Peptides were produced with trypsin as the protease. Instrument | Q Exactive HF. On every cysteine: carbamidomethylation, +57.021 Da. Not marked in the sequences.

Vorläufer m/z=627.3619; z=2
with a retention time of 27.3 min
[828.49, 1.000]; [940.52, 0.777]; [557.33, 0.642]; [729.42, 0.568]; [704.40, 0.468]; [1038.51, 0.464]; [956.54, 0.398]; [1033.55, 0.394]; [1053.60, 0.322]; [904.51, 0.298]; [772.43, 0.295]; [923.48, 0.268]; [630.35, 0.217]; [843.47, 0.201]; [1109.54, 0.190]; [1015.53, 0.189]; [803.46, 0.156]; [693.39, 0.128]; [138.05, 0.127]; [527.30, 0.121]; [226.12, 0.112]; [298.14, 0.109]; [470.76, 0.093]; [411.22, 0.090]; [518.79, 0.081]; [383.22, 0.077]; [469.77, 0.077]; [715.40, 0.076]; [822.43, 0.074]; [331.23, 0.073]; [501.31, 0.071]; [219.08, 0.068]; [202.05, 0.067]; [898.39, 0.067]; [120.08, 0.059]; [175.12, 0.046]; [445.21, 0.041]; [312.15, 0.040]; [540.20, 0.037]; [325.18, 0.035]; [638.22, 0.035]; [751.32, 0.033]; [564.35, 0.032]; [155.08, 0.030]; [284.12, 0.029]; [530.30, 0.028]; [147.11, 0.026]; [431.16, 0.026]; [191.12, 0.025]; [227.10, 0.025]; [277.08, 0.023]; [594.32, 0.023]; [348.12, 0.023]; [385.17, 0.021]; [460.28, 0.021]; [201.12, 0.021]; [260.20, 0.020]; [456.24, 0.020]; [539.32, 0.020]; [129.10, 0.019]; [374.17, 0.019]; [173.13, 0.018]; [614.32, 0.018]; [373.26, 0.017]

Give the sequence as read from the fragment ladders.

The precursor ion at m/z 627.3619 carries charge 2+, so its neutral mass is 1252.709 Da.

y ladder, read from the C-terminal end, beginning with water plus a proton (19.018):
y1 175.12: +156.10 = R
y3 373.26: +198.14 = a mass that would fit V + V
y4 501.31: +128.05 = Q
y5 630.35: +129.04 = E
y6 729.42: +99.07 = V
y7 828.49: +99.07 = V
y8 956.54: +128.05 = Q
y9 1053.60: +97.06 = P
From the end of the y ladder to the whole peptide (MH+): 200.12 = a gap that could be L/I + S, or T + V

Together the steps give (200.12 Da)PQVVEQ(198.14 Da)R, with each open stretch written as its mass.

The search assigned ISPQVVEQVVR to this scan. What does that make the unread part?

IS accounts for the 200.12 gap (calc. 200.116).
VV accounts for the 198.14 gap (calc. 198.137).
Its calculated mass is 1252.714 Da, and the precursor gives 1252.709.

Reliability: 99%
Explained peaks: 173.13 is a2+, 175.12 is y1+, 201.12 is b2+, 325.18 is internal PQV, 373.26 is y3+, 456.24 is internal QVVE, 469.77 is y8-H2O++, 501.31 is y4+, 518.79 is y9-NH3++, 527.30 is y9++, 630.35 is y5+, 729.42 is y6+, 828.49 is y7+, 956.54 is y8+, 1053.60 is y9+